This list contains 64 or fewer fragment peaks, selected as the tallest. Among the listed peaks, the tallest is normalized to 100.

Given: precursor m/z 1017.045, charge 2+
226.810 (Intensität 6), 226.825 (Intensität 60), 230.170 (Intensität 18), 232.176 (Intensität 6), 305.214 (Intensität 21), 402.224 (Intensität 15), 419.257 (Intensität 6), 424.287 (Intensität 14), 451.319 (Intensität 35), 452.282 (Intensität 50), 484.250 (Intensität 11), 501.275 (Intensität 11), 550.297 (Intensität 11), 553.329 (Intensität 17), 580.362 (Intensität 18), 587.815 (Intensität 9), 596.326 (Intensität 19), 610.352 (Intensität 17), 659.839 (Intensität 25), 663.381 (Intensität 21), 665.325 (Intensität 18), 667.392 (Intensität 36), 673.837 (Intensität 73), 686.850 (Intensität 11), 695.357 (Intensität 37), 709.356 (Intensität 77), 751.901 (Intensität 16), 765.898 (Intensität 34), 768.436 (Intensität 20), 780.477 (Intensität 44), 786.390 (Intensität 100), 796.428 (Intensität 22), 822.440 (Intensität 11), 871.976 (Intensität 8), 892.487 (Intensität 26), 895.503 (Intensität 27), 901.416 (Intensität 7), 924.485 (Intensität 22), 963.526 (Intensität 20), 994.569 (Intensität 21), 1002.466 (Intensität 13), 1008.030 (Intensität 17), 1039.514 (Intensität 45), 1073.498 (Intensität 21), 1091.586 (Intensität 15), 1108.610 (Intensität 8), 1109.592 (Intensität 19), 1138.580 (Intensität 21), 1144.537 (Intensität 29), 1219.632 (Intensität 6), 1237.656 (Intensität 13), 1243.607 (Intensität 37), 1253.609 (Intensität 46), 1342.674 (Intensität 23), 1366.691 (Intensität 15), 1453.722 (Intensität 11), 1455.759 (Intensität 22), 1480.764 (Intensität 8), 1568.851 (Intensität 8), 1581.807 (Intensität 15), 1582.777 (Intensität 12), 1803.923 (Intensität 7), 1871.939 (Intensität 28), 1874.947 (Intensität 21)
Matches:
* (tmtpro)-FTGWQDVDLSEK(tmtpro) (0.99)
Modifications: a TMTpro tag on the N-terminus and a TMTpro tag on K12
Chemical formula: C80[13C]14H143N17[15N]4O28
Calculated mass: 2032.0763 Da
Explained intensity: 41%
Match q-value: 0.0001
Protein: 2,3-bisphosphoglycerate-dependent phosphoglycerate mutase (gpmA, Q6MJP3)
Protein's organism: Bdellovibrio bacteriovorus
Stretches of unproven order: none
Ion assignments:
m/z 452.28: b1
m/z 1253.61: b8
m/z 1039.51: b6
m/z 780.48: y4
m/z 667.39: y3
m/z 451.32: y1
m/z 895.50: y5
m/z 924.49: b5
m/z 796.43: b4
m/z 305.21: cleaved tag
m/z 994.57: y6
m/z 1138.58: b7
m/z 768.44: a4
m/z 1109.59: y7
m/z 580.36: y2
m/z 553.33: b2
m/z 610.35: b3
m/z 1008.03: precursor-H2O(2+)
m/z 1091.59: y7-H2O
m/z 1366.69: b9
m/z 1581.81: y11
m/z 424.29: a1
m/z 1237.66: y8
m/z 1582.78: b11
m/z 1453.72: b10
m/z 1480.76: y10

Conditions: Biological source: Bdellovibrio bacteriovorus HD100. The peptides come from proteins digested with trypsin. The instrument used was Orbitrap Fusion Lumos.